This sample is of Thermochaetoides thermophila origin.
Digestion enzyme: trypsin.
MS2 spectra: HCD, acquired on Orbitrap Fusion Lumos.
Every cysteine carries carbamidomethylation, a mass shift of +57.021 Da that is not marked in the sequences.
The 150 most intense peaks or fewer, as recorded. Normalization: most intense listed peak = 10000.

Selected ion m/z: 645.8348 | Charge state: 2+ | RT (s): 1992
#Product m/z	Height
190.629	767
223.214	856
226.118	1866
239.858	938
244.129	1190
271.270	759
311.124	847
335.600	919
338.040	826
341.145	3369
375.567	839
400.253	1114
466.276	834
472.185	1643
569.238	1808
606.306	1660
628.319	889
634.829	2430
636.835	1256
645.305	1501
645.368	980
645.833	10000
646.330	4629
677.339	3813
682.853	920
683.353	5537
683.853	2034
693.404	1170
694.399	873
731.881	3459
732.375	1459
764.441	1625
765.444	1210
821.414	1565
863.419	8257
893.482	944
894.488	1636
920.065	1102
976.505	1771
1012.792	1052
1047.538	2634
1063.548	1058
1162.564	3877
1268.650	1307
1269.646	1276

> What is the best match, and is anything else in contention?
KDALWATMAQR
How sure: 99%
Alternative assignments: nothing close

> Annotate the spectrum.
606.306 = y5, 677.339 = y6 +A, 863.419 = y7 +W, 976.505 = y8 +L, 1047.538 = y9 +A, 1162.564 = y10 +D, 244.129 = b2 +KD, 226.118 = b2-H2O, 636.835 = parent-H2O++, 645.833 = parent++, 646.330 = parent++ 13C
Looks chimeric with: PQDMPPPGGYEAVQYKR/3 at m/z 644.98, with 341.145 = b3, 466.276 = y3, 472.185 = b4, 569.238 = b5, 693.404 = y5, 764.441 = y6, 893.482 = y7